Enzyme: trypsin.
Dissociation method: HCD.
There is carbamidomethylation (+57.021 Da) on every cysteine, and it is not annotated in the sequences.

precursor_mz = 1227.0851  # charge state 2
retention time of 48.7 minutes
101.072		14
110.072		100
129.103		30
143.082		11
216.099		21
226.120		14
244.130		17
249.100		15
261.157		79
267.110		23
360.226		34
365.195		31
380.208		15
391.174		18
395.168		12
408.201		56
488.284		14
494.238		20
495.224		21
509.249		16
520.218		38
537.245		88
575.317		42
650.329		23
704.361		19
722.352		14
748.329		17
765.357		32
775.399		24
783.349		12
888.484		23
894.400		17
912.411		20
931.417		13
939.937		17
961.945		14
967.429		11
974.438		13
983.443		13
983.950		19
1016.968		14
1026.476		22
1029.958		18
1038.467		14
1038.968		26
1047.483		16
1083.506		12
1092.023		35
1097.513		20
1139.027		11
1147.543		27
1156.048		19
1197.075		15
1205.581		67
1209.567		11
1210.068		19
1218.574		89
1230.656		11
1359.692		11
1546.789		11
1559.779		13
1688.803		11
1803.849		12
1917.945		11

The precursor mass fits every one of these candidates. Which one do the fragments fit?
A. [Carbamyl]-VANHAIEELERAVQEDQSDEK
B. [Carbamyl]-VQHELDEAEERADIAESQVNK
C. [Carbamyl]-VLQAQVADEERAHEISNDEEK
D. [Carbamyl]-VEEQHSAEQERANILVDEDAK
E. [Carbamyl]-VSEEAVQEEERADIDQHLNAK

[Carbamyl]-VQHELDEAEERADIAESQVNK, option B.

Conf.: 99%
Peak assignments: 101.072 is Imm-Q, 110.072 is Imm-H, 129.103 is y1-H2O, 143.082 is b1, 216.099 is int SQ, 244.130 is y2-NH3, 249.100 is int HE-H2O, 261.157 is y2, 267.110 is int HE, 360.226 is y3, 380.208 is a3, 391.174 is b3-NH3, 395.168 is int QHE, 408.201 is b3, 488.284 is y4, 495.224 is int HELD, 509.249 is a4, 520.218 is b4-NH3, 537.245 is b4, 575.317 is y5, 650.329 is b5, 704.361 is y6, 748.329 is b6-NH3, 765.357 is b6, 775.399 is y7, 783.349 is b13++, 888.484 is y8, 894.400 is b7, 931.417 is b16-NH3++, 939.937 is b16++, 974.438 is b17-H2O++, 983.443 is b17++, 983.950 is b17++ 13C, 1038.467 is b18-H2O++, 1038.968 is b18-NH3++, 1047.483 is b18++, 1083.506 is y19-NH3++, 1092.023 is y19++, 1147.543 is y20-NH3++, 1156.048 is y20++, 1218.574 is parent-NH3++, 1230.656 is y11, 1359.692 is y12, 1559.779 is y14, 1688.803 is y15, 1803.849 is y16